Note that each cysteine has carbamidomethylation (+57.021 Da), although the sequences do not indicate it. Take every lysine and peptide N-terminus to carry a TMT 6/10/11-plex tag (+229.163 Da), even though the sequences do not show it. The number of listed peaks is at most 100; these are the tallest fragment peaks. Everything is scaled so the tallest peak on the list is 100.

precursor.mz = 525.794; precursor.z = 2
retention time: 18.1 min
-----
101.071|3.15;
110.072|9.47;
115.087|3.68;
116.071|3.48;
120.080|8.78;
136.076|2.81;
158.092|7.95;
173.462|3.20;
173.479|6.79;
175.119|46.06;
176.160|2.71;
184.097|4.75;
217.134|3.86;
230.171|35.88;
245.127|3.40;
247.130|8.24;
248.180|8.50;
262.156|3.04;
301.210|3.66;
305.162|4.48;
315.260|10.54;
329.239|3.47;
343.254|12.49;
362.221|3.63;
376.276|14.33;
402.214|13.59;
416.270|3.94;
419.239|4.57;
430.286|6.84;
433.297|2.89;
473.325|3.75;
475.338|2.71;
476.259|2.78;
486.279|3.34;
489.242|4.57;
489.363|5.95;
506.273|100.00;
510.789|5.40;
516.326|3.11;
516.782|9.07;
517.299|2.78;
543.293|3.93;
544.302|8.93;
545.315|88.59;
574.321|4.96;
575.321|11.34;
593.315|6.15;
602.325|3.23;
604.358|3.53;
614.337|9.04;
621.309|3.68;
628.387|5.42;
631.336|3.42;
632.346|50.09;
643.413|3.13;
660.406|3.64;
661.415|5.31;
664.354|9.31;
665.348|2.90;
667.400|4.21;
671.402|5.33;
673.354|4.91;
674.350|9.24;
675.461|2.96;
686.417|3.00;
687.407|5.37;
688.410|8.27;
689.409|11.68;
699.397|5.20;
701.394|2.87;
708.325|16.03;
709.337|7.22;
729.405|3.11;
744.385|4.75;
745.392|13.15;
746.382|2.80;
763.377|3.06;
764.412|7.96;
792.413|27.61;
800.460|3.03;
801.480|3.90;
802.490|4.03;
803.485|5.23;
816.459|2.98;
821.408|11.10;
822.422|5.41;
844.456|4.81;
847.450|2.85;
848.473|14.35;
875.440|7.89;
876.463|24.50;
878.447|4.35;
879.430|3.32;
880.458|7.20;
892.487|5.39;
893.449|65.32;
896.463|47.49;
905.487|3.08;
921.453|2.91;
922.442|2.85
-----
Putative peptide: LSDSPFR (secure, 99%)
Modified residues: only the fixed ones; Chemical formula: C44[13C]4H76N11[15N]O14; Monoisotopic mass: 1049.5708 Da; Share of listed intensity explained: 48%; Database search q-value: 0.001; Neutral mass: 1049.573 Da
Fragment assignments: {"120.080": "Imm-F", "158.092": "y1-NH3", "175.119": "y1", "230.171": "intact tag", "245.127": "y4-NH3(2+)", "305.162": "y2-NH3", "315.260": "a1", "343.254": "b1", "402.214": "y3-NH3", "419.239": "y3", "430.286": "b2", "489.242": "y4-NH3", "506.273": "y4", "516.782": "precursor-H2O(2+)", "545.315": "b3", "614.337": "b4-H2O", "621.309": "y5", "632.346": "b4", "708.325": "y6", "729.405": "b5", "848.473": "a6", "876.463": "b6"}

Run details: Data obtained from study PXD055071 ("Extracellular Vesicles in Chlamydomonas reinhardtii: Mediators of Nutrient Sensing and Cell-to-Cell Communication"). The analysed material came from Chlamydomonas reinhardtii. Conditions of this sample: material: extracellular vesicles from culture medium. The peptides result from digestion with trypsin. The mass spectrometer used was Orbitrap Fusion, with HCD as the fragmentation method.